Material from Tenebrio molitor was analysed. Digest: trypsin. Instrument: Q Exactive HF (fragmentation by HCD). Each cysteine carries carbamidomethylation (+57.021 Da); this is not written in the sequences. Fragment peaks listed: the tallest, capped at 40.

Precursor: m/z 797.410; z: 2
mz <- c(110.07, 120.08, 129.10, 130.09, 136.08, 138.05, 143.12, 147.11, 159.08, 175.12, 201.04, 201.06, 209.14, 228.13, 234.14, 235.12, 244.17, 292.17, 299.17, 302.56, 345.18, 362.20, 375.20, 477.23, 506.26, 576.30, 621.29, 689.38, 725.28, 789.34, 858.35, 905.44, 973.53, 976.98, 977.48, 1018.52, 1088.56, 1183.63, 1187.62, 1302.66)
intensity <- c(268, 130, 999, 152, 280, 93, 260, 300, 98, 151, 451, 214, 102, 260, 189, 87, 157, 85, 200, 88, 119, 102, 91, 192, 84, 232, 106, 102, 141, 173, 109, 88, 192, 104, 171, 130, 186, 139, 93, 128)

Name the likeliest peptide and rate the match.
KYDVDGNLIVDQSK (prob. 99%)

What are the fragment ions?
mz,ion
129.10,y1-18
130.09,y1-17
136.08,immonium Y
147.11,y1
234.14,y2
292.17,b2
345.18,y3-17
362.20,y3
477.23,y4
506.26,b4
576.30,y5
621.29,b5
689.38,y6
905.44,b8
973.53,y9
1018.52,b9
1088.56,y10
1187.62,y11
1302.66,y12

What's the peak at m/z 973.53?
The identity of the m/z 973.53 peak is y9: the last 9 residues (GNLIVDQSK), charge 1+.

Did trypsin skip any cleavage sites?
After K1; 1 in total.

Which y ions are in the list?
y1, y2, y3, y4, y5, y6, y9, y10, y11 and y12.

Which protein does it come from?
GMP synthase (glutamine-hydrolyzing) (GEV33_011216, A0A8J6HC16), residues 744 to 757 (shared; other genes: 1).